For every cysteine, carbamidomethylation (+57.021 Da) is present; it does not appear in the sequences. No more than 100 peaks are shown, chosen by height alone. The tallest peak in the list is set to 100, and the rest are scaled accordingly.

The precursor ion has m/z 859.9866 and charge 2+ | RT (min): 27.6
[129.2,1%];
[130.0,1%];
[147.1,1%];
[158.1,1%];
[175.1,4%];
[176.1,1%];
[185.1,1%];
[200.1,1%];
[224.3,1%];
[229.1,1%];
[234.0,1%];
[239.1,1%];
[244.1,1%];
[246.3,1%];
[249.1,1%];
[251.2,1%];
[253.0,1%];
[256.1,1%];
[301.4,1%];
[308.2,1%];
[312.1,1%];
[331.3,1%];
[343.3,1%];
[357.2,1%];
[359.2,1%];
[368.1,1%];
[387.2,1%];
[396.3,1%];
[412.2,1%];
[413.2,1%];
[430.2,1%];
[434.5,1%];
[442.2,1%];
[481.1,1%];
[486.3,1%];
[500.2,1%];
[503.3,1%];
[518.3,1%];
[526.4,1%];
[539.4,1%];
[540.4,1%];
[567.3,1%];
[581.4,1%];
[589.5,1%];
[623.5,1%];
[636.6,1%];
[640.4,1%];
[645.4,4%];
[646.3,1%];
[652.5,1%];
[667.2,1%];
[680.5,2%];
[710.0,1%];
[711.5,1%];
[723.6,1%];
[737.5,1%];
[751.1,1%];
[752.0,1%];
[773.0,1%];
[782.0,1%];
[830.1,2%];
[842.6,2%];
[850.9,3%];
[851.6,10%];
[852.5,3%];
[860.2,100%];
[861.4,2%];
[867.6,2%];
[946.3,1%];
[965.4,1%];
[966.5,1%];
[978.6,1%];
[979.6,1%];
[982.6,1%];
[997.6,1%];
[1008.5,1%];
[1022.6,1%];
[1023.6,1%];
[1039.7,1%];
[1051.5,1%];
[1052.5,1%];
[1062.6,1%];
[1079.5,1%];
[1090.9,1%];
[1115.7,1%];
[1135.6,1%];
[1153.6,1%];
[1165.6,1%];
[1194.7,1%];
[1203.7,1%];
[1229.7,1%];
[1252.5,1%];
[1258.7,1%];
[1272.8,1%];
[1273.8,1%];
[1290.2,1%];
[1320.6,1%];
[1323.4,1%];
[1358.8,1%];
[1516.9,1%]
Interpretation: AKTEHLGDRAPIALAR, very high, 99%
PTMs: none | Precursor error: -0.1 ppm | Matched intensity: 14% | Protein: Phenylalanine--tRNA ligase alpha subunit (pheS, I7FN65) | Organism: Mycolicibacterium smegmatis | Order taken from the database: A1-K2, E4-H5, P11-A13
Fragment ions: {"175.1": "y_1", "246.3": "y_2", "359.2": "y_3", "640.4": "y_6", "711.5": "y_7", "867.6": "y_8", "434.5": "y_8++", "982.6": "y_9", "1039.7": "y_10", "710.0": "y_13++", "200.1": "b_2", "567.3": "b_5", "680.5": "b_6", "1008.5": "b_9", "773.0": "b_15++", "158.1": "y_1-NH3", "229.1": "y_2-NH3", "526.4": "y_5-NH3", "1022.6": "y_10-NH3", "1135.6": "y_11-NH3", "413.2": "b_4-NH3", "1062.6": "b_10-NH3", "539.4": "a_5", "652.5": "a_6", "1516.9": "a_15", "850.9": "prec-H2O++", "1023.6": "y_10-NH3 isotope"}

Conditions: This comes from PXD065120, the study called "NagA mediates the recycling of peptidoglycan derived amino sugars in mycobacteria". The sample was prepared from Mycolicibacterium smegmatis. enzyme=trypsin. The measurements were made on Orbitrap Fusion. Fragment tolerance: 0.5 m/z.